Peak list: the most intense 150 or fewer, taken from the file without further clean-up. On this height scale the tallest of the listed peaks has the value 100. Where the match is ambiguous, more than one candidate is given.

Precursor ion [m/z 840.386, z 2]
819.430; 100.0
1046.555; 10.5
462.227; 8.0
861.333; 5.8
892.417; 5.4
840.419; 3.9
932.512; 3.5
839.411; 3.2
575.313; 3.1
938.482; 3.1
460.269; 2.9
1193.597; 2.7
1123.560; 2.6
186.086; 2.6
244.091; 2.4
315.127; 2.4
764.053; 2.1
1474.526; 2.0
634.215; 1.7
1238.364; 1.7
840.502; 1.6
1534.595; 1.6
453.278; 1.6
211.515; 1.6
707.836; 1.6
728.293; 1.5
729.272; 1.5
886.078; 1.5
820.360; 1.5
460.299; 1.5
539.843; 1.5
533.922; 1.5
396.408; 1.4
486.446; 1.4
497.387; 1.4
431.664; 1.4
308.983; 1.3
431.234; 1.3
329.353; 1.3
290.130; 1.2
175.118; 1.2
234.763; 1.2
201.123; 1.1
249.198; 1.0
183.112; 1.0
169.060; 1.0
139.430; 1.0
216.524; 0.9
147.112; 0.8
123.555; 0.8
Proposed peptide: DQDQM(+15.99)NIPFLSAER
How sure: 0.99
Could also be: none in contention
Formula: C70H110N20O26S
Share of listed intensity explained: 68%
Protein's organism: Arabidopsis thaliana
Order not fixed by the main ion series: D1-Q2, D3-Q4, P8-F9, S11-E13
Fragment annotation:
y1: 175.118
y4: 462.227
y5: 575.313
y7: 819.430
y8: 932.512
y9: 1046.555
y10: 1193.597
b2: 244.091
b5: 634.215
b7: 861.333
int LS-H2O: 183.112
int LS: 201.123

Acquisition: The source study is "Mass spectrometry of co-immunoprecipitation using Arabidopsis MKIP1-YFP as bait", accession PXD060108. Taxonomy: Arabidopsis thaliana. Co-immunoprecipitation with anti-YFP beads coupled to shotgun proteomics was used to identify proteins bound to the plastid protein MKIP1 in Arabidopsis lines expressing MKIP1-YFP, with untransformed wild-type (Col-0) plants as controls. Three independent experiments with multiple replicate plants were analysed separately. Experimental condition: strain: Col-0; extract: anti-YFP co-immunoprecipitate. Protease for the digest: trypsin. Data acquired on Q Exactive. Fragment m/z values are singly charged equivalents where a charge could be assigned, and as recorded otherwise.